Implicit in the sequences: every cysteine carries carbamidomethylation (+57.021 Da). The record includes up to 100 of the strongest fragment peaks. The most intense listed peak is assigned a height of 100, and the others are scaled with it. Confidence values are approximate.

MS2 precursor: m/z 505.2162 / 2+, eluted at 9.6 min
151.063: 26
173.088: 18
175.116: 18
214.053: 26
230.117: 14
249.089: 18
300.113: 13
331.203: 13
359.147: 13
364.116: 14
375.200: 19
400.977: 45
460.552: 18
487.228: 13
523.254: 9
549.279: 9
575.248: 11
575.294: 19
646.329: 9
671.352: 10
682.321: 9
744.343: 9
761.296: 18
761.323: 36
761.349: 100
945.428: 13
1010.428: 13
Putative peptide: TM(ox)DAAEAER
Probability correct: 99%
Formula: C38H64N12O18S
Theoretical neutral mass: 1008.4182 Da
Precursor error: -0.4 ppm
Backbone bonds with an ion: 4 of 8
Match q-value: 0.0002
Residues whose order the peaks leave open: T1-M2, A4-E6, A7-E8
Fragment ions:
| m/z | ion |
|---|---|
| 175.12 | y1 |
| 249.09 | b2 |
| 364.12 | b3 |
| 375.20 | y3 |
| 761.35 | y7 |

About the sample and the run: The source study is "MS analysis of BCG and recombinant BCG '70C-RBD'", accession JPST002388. The sample: organism: Mycobacterium bovis BCG; medium: Sauton medium; extract: SDS-PAGE gel band, in-gel trypsin digest. Peptides were produced with trypsin as the protease. The measurements were made on TripleTOF 5600.